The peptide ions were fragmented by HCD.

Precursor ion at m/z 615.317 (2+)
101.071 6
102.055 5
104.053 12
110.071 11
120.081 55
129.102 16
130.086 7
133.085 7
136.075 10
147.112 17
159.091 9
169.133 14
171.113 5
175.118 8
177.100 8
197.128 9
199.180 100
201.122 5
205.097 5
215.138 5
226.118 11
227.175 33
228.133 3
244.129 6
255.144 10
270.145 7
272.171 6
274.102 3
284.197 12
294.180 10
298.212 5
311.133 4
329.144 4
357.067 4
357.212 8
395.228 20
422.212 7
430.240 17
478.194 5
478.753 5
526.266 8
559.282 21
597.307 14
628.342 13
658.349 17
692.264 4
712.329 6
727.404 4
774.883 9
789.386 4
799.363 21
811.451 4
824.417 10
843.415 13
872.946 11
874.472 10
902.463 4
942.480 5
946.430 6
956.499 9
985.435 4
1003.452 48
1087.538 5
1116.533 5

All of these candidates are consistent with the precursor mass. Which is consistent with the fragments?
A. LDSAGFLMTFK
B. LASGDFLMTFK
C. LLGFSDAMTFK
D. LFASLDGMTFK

Choice C (LLGFSDAMTFK). Number of matched b and y ions: 5 for A, 5 for B, 12 for C and 5 for D.

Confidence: 99%
Explained peaks:
y1: 147.112
y2: 294.180
y3: 395.228
y4: 526.266
y5: 597.307
y6: 712.329
y7: 799.363
y8: 946.430
y9: 1003.452
y10: 1116.533
b2: 227.175
b3: 284.197
y1-H2O: 129.102
y1-NH3: 130.086
y9-H2O: 985.435
a2: 199.180
LG internal: 171.113
GF-CO internal: 177.100
GF internal: 205.097
SDA internal: 274.102
immonium M: 104.053
immonium F: 120.081